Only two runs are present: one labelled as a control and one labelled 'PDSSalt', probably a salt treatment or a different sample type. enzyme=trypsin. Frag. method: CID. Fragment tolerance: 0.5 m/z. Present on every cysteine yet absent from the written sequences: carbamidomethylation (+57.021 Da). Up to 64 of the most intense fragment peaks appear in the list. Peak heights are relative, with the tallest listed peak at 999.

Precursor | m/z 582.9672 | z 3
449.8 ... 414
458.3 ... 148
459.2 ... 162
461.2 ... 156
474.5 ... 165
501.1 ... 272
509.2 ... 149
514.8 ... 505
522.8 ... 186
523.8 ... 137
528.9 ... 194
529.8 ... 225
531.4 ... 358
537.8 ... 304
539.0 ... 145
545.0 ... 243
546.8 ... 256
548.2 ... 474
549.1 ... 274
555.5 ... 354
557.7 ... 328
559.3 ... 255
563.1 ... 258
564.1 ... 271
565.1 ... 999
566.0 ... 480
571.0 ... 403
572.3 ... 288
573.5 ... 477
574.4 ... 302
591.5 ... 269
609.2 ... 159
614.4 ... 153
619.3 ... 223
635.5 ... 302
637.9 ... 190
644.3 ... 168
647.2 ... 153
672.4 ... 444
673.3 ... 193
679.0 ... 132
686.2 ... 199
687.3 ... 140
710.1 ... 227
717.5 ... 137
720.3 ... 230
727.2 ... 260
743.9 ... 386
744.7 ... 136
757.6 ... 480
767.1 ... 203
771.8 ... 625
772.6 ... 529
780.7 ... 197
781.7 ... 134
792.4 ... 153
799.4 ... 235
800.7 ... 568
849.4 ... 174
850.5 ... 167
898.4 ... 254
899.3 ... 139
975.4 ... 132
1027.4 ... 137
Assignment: ADWELALVETASNLSK [almost certain, 99%]
PTMs: none; Elemental formula: C77H123N19O27; Share of listed intensity explained: 29%; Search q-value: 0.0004; Observed mass: 1745.880 Da; Order not fixed by the main ion series: A1-A6, N13-L14
Ion assignments:
449.8 ... 414 <b8++>
458.3 ... 148 <?>
459.2 ... 162 <?>
461.2 ... 156 <y4+>
474.5 ... 165 <?>
501.1 ... 272 <?>
509.2 ... 149 <?>
514.8 ... 505 <?>
522.8 ... 186 <?>
523.8 ... 137 <?>
528.9 ... 194 <?>
529.8 ... 225 <?>
531.4 ... 358 <y10++>
537.8 ... 304 <?>
539.0 ... 145 <?>
545.0 ... 243 <?>
546.8 ... 256 <?>
548.2 ... 474 <y5+>
549.1 ... 274 <?>
555.5 ... 354 <?>
557.7 ... 328 <?>
559.3 ... 255 <?>
563.1 ... 258 <?>
564.1 ... 271 <?>
565.1 ... 999 <b10++>
566.0 ... 480 <?>
571.0 ... 403 <?>
572.3 ... 288 <?>
573.5 ... 477 <?>
574.4 ... 302 <?>
591.5 ... 269 <?>
609.2 ... 159 <?>
614.4 ... 153 <?>
619.3 ... 223 <y6+>
635.5 ... 302 <?>
637.9 ... 190 <?>
644.3 ... 168 <?>
647.2 ... 153 <?>
672.4 ... 444 <?>
673.3 ... 193 <?>
679.0 ... 132 <?>
686.2 ... 199 <b6+>
687.3 ... 140 <?>
710.1 ... 227 <?>
717.5 ... 137 <?>
720.3 ... 230 <y7+>
727.2 ... 260 <?>
743.9 ... 386 <?>
744.7 ... 136 <?>
757.6 ... 480 <b14++>
767.1 ... 203 <?>
771.8 ... 625 <?>
772.6 ... 529 <?>
780.7 ... 197 <?>
781.7 ... 134 <?>
792.4 ... 153 <?>
799.4 ... 235 <b7+>
800.7 ... 568 <b15++>
849.4 ... 174 <y8+>
850.5 ... 167 <?>
898.4 ... 254 <b8+>
899.3 ... 139 <b8+ isotope>
975.4 ... 132 <?>
1027.4 ... 137 <b9+>